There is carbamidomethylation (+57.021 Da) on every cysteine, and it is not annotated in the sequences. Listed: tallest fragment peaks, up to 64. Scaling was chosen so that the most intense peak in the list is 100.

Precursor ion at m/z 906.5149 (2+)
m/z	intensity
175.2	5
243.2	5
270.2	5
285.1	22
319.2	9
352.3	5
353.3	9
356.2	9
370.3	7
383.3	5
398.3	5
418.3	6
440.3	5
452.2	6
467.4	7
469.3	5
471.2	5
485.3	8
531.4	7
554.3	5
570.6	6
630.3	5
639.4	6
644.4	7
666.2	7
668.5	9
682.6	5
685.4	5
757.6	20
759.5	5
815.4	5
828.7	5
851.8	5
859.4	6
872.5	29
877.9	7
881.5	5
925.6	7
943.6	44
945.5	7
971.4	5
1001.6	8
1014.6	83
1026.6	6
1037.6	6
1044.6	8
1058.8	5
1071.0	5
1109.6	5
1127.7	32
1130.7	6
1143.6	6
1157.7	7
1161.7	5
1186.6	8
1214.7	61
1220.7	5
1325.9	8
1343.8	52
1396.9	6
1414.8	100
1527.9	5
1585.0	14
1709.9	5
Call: INGIAESIAADLILVGSR
P(correct): 0.99
Mods: none
Formula: C79H138N22O26
Calculated monoisotopic mass: 1811.0153 Da
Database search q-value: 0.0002
Precursor neutral mass: 1811.015 Da
Order not fixed by the main ion series: I1-N2, G16-S17
Assigned peaks:
  175.2 y(1)
  319.2 y(3)
  418.3 y(4)
  531.4 y(5)
  644.4 y(6)
  757.6 y(7)
  872.5 y(8)
  943.6 y(9)
  1014.6 y(10)
  1127.7 y(11)
  1214.7 y(12)
  1343.8 y(13)
  1414.8 y(14)
  1527.9 y(15)
  1585.0 y(16)
  285.1 b(3)
  398.3 b(4)
  469.3 b(5)
  685.4 b(7)
  925.6 y(9)-H2O
  1325.9 y(13)-H2O
  1396.9 y(14)-H2O
  452.2 b(5)-NH3
  668.5 b(7)-NH3
  1037.6 b(11)-H2O
  370.3 a(4)

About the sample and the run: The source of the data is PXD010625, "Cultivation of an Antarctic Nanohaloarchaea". Conditions of this sample: run type: fraction series; organism: Candidatus Nanohaloarchaeum antarcticus with Halorubrum lacusprofundi (enrichment co-culture); material: cells (whole cell protein extract); extract: SDS-PAGE gel slice, in-gel trypsin digest; fraction: gel slice below 52 kDa. Enzyme used for proteolysis: trypsin. Acquired on Orbitrap Fusion Lumos. Fragments were measured at unit resolution, so match them within 0.5 m/z.